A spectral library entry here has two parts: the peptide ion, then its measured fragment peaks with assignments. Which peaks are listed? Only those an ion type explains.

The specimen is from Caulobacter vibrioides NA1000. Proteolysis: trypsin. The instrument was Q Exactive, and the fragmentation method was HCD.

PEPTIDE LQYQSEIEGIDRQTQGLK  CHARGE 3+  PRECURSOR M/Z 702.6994
• 147.112=0.185 <y(1)+>
• 225.123=0.216 <b(2)-NH3+>
• 242.149=0.582 <b(2)+>
• 317.217=0.064 <y(3)+>
• 558.308=0.040 <y(10)++>
• 622.830=0.072 <y(11)++>
• 679.368=0.095 <y(12)++>
• 787.412=0.439 <y(14)++>
• 830.484=0.067 <y(7)+>
• 842.931=0.178 <y(15)-NH3++>
• 851.442=0.250 <y(15)++>
• 923.947=0.073 <b(16)++>
• 928.479=0.115 <y(8)-NH3+>
• 932.971=0.797 <y(16)++>
• 933.474=1.000 <y(16)++ iso1>
• 988.485=0.183 <y(17)-NH3++>
• 1115.608=0.085 <y(10)+>
• 1244.662=0.089 <y(11)+>
Confidence in the match: almost certain